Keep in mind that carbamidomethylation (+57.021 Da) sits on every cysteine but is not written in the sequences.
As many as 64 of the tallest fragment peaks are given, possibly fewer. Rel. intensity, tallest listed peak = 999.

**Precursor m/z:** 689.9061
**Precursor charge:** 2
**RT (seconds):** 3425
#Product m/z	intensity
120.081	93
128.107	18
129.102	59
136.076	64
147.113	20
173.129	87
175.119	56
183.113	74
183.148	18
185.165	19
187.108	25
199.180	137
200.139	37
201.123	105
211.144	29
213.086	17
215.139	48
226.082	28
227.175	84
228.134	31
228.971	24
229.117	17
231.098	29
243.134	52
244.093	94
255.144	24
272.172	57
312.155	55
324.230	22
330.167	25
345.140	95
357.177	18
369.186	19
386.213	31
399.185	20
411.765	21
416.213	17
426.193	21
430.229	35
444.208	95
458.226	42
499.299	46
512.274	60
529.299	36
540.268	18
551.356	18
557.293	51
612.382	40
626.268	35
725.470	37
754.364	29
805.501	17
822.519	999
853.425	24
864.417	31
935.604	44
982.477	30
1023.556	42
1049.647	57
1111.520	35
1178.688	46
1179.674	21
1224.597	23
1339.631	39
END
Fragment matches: no ion series assigned
What it could be: none found
Neutral mass: 1377.798 Da

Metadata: Experimental condition: organism: Metallosphaera javensis and Candidatus Micrarchaeota ARM-1; material: whole cells; treatment: co-culture with symbiont ARM-1. The peptides come from proteins digested with trypsin. Note that the data were acquired on Orbitrap Exploris 480 with HCD fragmentation.